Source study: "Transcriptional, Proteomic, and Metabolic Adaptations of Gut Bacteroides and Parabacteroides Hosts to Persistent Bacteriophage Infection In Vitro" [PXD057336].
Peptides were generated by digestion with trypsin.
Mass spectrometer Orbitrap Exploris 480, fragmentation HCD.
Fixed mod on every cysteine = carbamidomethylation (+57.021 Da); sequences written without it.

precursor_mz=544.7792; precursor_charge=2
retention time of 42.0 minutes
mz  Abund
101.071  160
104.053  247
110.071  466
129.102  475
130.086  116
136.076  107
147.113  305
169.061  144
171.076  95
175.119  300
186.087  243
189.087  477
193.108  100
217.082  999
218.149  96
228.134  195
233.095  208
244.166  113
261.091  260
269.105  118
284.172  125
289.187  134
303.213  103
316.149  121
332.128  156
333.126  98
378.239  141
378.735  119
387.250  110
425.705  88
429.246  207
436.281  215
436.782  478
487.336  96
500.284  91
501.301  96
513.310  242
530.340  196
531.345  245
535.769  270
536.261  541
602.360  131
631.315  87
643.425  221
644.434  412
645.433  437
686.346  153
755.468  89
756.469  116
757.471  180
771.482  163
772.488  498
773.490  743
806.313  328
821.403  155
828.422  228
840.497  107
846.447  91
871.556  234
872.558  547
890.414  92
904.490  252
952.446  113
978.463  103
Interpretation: QGDWDAIRK
Conf.: 90%
Mass error: +2.6 ppm
Cleavages seen: 5 of 8
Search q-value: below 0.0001
Source protein: GDP-L-fucose synthase (fcl, A0A6N2RPF8)
Location: 198-206
Species: Bacteroides intestinalis
Fragment ions:
m/z 101.071: a1+
m/z 129.102: y1-H2O+
m/z 130.086: y1-NH3+
m/z 147.113: y1+
m/z 169.061: b2-NH3+
m/z 186.087: b2+
m/z 303.213: y2+
m/z 487.336: y4+
m/z 535.769: prec-H2O++
m/z 536.261: prec-NH3++
m/z 602.360: y5+
Probably mixed in: SEVQLNIKR/2 at m/z 543.82, with y1+ 175.119, b2+ 217.082, b3+ 316.149, y4+ 530.340, y5+ 643.425, y6+ 771.482